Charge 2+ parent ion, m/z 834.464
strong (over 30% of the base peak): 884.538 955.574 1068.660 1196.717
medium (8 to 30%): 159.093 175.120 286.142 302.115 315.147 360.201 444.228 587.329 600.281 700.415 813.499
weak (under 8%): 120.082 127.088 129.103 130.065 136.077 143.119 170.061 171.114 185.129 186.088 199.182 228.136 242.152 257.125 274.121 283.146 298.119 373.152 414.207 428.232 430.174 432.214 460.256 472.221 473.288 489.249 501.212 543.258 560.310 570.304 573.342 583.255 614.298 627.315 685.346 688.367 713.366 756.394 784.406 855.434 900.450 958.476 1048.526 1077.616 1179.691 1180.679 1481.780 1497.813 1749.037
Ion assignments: 175.12 is y1 | 360.20 is y3 | 473.29 is y4 | 587.33 is y5 | 700.42 is y6 | 813.50 is y7 | 884.54 is y8 | 955.57 is y9 | 1068.66 is y10 | 1196.72 is y11 | 171.11 is b2 | 286.14 is b3 | 472.22 is b4 | 600.28 is b5 | 713.37 is b6 | 784.41 is b7 | 855.43 is b8 | 570.30 is y5-NH3 | 1179.69 is y11-NH3 | 583.26 is b5-NH3 | 143.12 is a2 | 444.23 is a4 | 185.13 is int(IA) | 186.09 is int(GQ) | 228.14 is int(LN) | 242.15 is int(QI) | 274.12 is int(DW-CO) | 302.12 is int(DW) | 315.15 is int(WQ) | 373.15 is int(ADW) | 428.23 is int(WQI) | 430.17 is int(DWQ) | 501.21 is int(ADWQ) | 543.26 is int(DWQI) | 159.09 is W immonium
Peptide matches:
  VADWQIAAILNIGQR	0.99
PTMs: none
Molecular formula: C75H122N22O21
Calculated mass: 1666.9155 Da
Intensity explained: 83%
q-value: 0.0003
Order not fixed by the main ion series: V1-A2, G13-Q14

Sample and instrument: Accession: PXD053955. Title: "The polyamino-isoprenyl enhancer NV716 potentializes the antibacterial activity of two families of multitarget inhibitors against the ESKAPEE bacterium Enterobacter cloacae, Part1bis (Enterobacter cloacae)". The sample is from Enterobacter cloacae. Conditions of this sample: strain: ATCC 23355; material: cell lysate; extract: streptavidin enrichment of click-labelled proteins. The proteins underwent trypsin digestion. Which instrument? Q Exactive Plus. Peaks come from MaxQuant's processed lists, in which most multiply charged fragments are given as 1+.